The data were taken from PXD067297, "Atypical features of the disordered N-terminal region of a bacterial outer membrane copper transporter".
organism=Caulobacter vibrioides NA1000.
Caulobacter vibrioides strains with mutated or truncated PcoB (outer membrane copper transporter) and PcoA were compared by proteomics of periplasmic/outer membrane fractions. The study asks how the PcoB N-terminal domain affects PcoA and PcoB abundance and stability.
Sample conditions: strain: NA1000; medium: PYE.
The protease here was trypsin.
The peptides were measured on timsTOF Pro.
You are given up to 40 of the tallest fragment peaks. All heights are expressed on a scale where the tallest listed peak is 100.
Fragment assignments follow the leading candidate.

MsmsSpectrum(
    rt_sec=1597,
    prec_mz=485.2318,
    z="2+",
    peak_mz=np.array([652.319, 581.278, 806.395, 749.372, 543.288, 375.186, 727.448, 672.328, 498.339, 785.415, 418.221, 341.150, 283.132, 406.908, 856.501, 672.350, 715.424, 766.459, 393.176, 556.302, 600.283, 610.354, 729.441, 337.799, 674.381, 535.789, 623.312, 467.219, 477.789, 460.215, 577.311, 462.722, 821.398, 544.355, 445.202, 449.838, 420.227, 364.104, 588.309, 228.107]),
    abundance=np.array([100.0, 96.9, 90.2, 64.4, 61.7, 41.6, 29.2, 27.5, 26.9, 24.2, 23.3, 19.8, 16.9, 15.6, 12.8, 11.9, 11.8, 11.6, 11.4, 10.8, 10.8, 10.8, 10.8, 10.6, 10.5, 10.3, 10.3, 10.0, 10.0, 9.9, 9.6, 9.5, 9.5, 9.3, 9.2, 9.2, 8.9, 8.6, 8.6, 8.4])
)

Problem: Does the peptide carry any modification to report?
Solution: No modification to report.

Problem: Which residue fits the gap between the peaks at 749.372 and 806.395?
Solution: With a residue mass of 57.021, glycine (G) matches the gap of 57.023.

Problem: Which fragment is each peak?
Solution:
418.221: y3
581.278: y4
652.319: y5
749.372: y6
375.186: y6²⁺
806.395: y7

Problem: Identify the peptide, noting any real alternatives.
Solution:
1. YGPAYGWR: 0.99

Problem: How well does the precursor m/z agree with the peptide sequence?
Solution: A theoretical m/z of 485.2325 puts the error at -1.4 ppm.

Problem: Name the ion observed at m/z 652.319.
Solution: The ion y5 gives the peak at m/z 652.319; it corresponds to the last 5 residues (AYGWR), charge 1+.

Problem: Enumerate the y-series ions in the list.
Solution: y3, y4, y5, y6 and y7.